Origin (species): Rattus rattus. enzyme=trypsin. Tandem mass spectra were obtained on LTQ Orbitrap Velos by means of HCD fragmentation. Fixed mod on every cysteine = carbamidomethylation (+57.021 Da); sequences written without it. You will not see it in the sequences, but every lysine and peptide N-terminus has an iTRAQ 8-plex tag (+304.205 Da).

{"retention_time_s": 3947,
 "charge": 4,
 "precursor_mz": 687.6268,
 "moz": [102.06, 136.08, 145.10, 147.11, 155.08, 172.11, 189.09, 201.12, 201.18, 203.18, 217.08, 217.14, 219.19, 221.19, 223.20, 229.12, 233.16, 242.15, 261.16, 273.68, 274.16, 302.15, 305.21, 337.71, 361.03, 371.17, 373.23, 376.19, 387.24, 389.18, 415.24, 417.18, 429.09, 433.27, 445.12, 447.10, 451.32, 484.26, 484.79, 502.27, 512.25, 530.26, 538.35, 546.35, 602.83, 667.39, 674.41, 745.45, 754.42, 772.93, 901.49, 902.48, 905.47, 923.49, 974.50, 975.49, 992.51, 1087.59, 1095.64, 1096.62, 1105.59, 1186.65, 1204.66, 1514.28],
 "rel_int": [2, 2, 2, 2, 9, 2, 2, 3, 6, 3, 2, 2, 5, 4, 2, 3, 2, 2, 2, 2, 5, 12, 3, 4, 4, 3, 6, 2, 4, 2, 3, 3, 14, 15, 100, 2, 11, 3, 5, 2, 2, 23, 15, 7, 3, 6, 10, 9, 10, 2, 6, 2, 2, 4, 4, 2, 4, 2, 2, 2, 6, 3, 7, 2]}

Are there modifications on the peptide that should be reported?
No, nothing to report.

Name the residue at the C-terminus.
Lysine, symbol K.

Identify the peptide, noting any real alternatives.
1) QLQACSLVPGFIDIFSESK: 99%

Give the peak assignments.
imm E = 102.06, y(2)-NH3++ = 261.16, int(PGF) = 302.15, whole tag = 305.21, int(FID) = 376.19, int(PGFI) = 415.24, b(1) = 433.27, y(1) = 451.32, int(PGFID) = 530.26, y(2) = 538.35, b(2) = 546.35, y(3) = 667.39, b(3) = 674.41, b(4) = 745.45, y(4) = 754.42, y(5) = 901.49, y(5) iso1 = 902.48, b(5) = 905.47, b(6)-H2O = 974.50, b(6)-NH3 = 975.49, b(6) = 992.51, b(7) = 1105.59, b(8)-H2O = 1186.65, b(8) = 1204.66

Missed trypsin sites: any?
Count: 0.

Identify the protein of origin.
Zinc finger ZZ-type and EF-hand domain containing 1 (Zzef1, D3ZG78, Rattus norvegicus), residues 158 to 176 (shared; other genes: 1).

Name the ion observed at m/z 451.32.
The signal at m/z 451.32 corresponds to y(1), namely the last residue (K), charge 1+.